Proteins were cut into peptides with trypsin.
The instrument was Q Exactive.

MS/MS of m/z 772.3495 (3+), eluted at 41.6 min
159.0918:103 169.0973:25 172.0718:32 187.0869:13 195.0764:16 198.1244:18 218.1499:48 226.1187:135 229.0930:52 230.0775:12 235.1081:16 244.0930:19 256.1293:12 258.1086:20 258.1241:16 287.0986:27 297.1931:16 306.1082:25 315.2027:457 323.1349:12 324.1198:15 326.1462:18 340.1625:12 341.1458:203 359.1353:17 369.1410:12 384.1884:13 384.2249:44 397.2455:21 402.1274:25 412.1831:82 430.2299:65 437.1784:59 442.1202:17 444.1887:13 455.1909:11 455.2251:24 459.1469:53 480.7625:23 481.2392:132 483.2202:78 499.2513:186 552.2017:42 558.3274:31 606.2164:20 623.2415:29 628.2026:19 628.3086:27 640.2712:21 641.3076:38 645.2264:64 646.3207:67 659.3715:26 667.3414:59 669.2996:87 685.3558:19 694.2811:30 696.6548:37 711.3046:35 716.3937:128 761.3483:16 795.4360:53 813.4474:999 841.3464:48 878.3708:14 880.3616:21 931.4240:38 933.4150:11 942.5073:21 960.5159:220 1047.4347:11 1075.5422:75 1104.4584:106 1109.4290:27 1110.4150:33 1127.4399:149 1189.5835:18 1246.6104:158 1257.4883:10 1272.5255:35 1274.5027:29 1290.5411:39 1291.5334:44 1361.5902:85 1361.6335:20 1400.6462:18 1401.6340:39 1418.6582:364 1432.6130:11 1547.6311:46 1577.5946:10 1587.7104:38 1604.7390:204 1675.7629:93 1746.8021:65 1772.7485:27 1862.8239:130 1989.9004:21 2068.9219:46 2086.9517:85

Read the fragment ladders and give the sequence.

Precursor at m/z 772.3495 and 3+, hence neutral mass 2314.027 Da.

The y series is read from the C-terminus and starts from water plus a proton (19.018):
y2 218.1499: +199.1321 = possibly A + K (order not shown)
y3 315.2027: +97.0528 = P
y4 430.2299: +115.0272 = D
y5 558.3274: +128.0975 = K
y6 659.3715: +101.0441 = T
y7 716.3937: +57.0222 = G
y8 813.4474: +97.0537 = P
y9 960.5159: +147.0685 = F
y10 1075.5422: +115.0263 = D
y11 1189.5835: +114.0413 = N
y12 1246.6104: +57.0269 = G
y13 1361.6335: +115.0231 = D
y14 1418.6582: +57.0247 = G
y15 1604.7390: +186.0808 = W
y16 1675.7629: +71.0239 = A
y17 1746.8021: +71.0392 = A
y19 1989.9004: +243.0983 = possibly D + Q, or E + N, or G + W (order not shown)
y20 2086.9517: +97.0513 = P
MH+ minus the last y ion: 228.08 = possibly M + P, or N + N (order not shown)

Starting from a proton (1.007), the b series reads from the N-terminus:
b? 229.0930: +228.0857 = possibly M + P, or N + N (order not shown)
b? 326.1462: +97.0532 = P
b? 640.2712: +314.1250 = possibly Q + W (order not shown)
b? 711.3046: +71.0334 = A

That gives (228.0857 Da)P(243.0983 Da)AAWGDGNDFPGTKDP(199.1321 Da); these steps do not settle the rest.

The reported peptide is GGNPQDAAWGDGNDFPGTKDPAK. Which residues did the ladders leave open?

228.0857 Da is GGN, whose residues add up to 228.086.
243.0983 Da is QD, whose residues add up to 243.086.
199.1321 Da is AK, whose residues add up to 199.132.
Its calculated mass is 2314.025 Da, and the precursor gives 2314.027.

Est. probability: 99%
Explained peaks: 218.1499 is y2; 315.2027 is y3; 430.2299 is y4; 558.3274 is y5; 659.3715 is y6; 716.3937 is y7; 813.4474 is y8; 960.5159 is y9; 480.7625 is y9^2+; 1075.5422 is y10; 1189.5835 is y11; 1246.6104 is y12; 1361.6335 is y13; 1418.6582 is y14; 1604.7390 is y15; 1675.7629 is y16; 1746.8021 is y17; 931.4240 is y18^2+; 1989.9004 is y19; 2086.9517 is y20; 229.0930 is b3; 326.1462 is b4; 640.2712 is b7; 711.3046 is b8; 297.1931 is y3-H2O; 795.4360 is y8-H2O; 942.5073 is y9-H2O; 1400.6462 is y14-H2O; 1401.6340 is y14-NH3; 1587.7104 is y15-NH3; 2068.9219 is y20-H2O; 437.1784 is b5-NH3; 552.2017 is b6-NH3; 623.2415 is b7-NH3; 694.2811 is b8-NH3; 880.3616 is b9-NH3; 1109.4290 is b12-NH3; 169.0973 is int(PA); 172.0718 is int(GN); 198.1244 is int(PQ-CO); 226.1187 is int(PQ); 230.0775 is int(ND); 244.0930 is int(QD); 256.1293 is int(PGT); 258.1086 is int(DAA); 258.1241 is int(AW); 287.0986 is int(DGN); 340.1625 is int(NPQ); 341.1458 is int(PQD); 359.1353 is int(WGD); 384.2249 is int(PGTK); 402.1274 is int(DGND); 412.1831 is int(PQDA); 444.1887 is int(DAAW); 455.1909 is int(NPQD); 483.2202 is int(PQDAA); 499.2513 is int(PGTKD); 669.2996 is int(PQDAAW); 159.0918 is imm W